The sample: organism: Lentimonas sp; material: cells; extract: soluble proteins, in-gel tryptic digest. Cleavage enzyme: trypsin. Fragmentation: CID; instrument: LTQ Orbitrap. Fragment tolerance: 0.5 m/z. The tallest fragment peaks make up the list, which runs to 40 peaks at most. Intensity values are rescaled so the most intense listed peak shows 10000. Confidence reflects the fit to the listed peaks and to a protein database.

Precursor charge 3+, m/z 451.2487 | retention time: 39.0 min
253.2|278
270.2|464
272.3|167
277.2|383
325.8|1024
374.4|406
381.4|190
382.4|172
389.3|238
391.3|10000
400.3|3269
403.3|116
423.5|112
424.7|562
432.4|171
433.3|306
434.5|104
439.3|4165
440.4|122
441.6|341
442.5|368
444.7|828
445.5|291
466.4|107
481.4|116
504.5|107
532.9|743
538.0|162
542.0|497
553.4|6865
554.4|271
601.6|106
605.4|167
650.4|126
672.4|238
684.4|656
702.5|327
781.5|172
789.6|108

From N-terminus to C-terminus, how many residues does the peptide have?
Number of residues: 13.

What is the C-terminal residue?
K (lysine).

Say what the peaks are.
702.5 (y7) | 400.3 (y8++) | 542.0 (y11++) | 270.2 (b2) | 553.4 (b5) | 277.2 (b5++) | 325.8 (b6++) | 374.4 (b7++) | 424.7 (b8++) | 684.4 (y7-H2O) | 391.3 (y8-H2O++) | 532.9 (y11-H2O++) | 554.4 (b5 iso1)

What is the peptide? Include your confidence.
* LRPGEPPTTANAK, 0.99

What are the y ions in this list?
y7, y8 and y11.

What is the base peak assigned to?
The annotation at m/z 391.3 is y8-H2O++, which stands for the last 8 residues (PPTTANAK), charge 2+ after loss of water.

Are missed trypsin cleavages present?
No missed sites.